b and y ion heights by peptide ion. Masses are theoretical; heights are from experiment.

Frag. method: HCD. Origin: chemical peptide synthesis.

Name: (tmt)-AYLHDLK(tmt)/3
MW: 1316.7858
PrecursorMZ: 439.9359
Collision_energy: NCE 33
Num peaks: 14
301.2073 14 b1
357.7104 34 b4²⁺
371.2265 33 y4²⁺
376.2757 57 y1
415.2239 78 b5²⁺
427.7685 2 y5²⁺
464.2707 75 b2
471.7660 3 b6²⁺
489.3598 72 y2
509.3002 1 y6²⁺
577.3547 100 b3
604.3867 71 y3
741.4457 5 y4
829.4406 2 b5

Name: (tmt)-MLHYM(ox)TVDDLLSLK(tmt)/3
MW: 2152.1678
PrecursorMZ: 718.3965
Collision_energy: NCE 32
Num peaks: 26
306.1805 8 b3²⁺
361.2107 2 b1
376.2757 38 y1
387.7121 9 b4²⁺
461.2298 27 b5²⁺
474.2948 6 b2
489.3598 23 y2
511.7537 14 b6²⁺
561.2879 8 b7²⁺
576.3918 76 y3
611.3537 19 b3
618.8013 17 b8²⁺
676.3148 100 b9²⁺
689.4759 43 y4
732.8569 24 b10²⁺
774.4170 9 b4
789.3989 5 b11²⁺
802.5599 11 y5
832.9149 2 b12²⁺
917.5869 9 y6
921.4524 2 b5
1032.6139 21 y7
1131.6823 4 y8
1232.7300 5 y9
1351.6224 2 b9
1379.7654 1 y10

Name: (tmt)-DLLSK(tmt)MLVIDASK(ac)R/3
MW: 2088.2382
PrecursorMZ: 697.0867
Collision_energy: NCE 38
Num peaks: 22
175.1190 40 y1
345.1971 29 b1
458.2812 18 b2
503.2936 100 y4
508.3312 33 b5²⁺
571.3653 15 b3
573.8515 40 b6²⁺
618.3206 15 y5
630.3935 62 b7²⁺
658.3973 8 b4
679.9277 54 b8²⁺
731.4046 25 y6
736.4697 23 b9²⁺
759.9474 19 y11²⁺
793.9832 87 b10²⁺
816.4894 15 y12²⁺
829.5018 12 b11²⁺
830.4730 25 y7
873.0314 37 y13²⁺
943.5571 14 y8
958.0706 14 b13²⁺
1074.5975 11 y9

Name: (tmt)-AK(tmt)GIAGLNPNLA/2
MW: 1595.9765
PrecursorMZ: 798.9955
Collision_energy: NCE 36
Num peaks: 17
203.1390 1 y2
301.2073 2 b1
317.1819 1 y3
414.2347 10 y4
478.8183 26 b6²⁺
535.3604 22 b7²⁺
592.3818 100 b8²⁺
640.9082 10 b9²⁺
658.4652 5 b2
697.9296 28 b10²⁺
715.4867 5 b3
754.4717 4 b11²⁺
828.5707 8 b4
899.6078 8 b5
956.6293 12 b6
1069.7134 9 b7
1183.7563 26 b8

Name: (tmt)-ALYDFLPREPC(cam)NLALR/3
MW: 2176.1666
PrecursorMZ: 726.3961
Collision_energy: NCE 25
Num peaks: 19
175.1190 10 y1
301.2073 4 b1
414.2914 2 b2
577.3547 2 b3
603.3477 3 b8²⁺
667.8690 7 b9²⁺
669.8692 2 y11²⁺
692.3817 68 b4
743.4034 100 y12²⁺
839.4501 8 b5
843.4506 8 y7
853.4321 4 b12²⁺
882.4485 4 y14²⁺
909.9741 3 b13²⁺
938.9905 5 y15²⁺
945.4927 8 b14²⁺
952.5341 7 b6
972.4931 3 y8
1002.0347 10 b15²⁺

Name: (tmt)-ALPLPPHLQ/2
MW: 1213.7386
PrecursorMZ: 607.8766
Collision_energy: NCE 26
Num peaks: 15
147.0764 1 y1
260.1605 9 y2
301.2073 4 b1
397.2194 5 y3
414.2914 14 b2
478.3000 100 b7²⁺
494.2722 8 y4
511.3441 2 b3
534.8420 67 b8²⁺
591.3250 39 y5
624.4282 61 b4
721.4810 5 b5
801.4617 5 y7
914.5458 2 y8
955.5927 5 b7

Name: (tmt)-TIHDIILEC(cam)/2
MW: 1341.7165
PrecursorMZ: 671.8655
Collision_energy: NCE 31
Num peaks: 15
179.0485 23 y1
308.0911 6 y2
348.6975 81 b4²⁺
405.2396 100 b5²⁺
421.1751 6 y3
444.3019 4 b2
461.7816 42 b6²⁺
518.3236 9 b7²⁺
581.3608 7 b3
582.8449 6 b8²⁺
696.3878 35 b4
809.4719 36 b5
922.5559 32 b6
1035.6400 12 b7
1164.6826 5 b8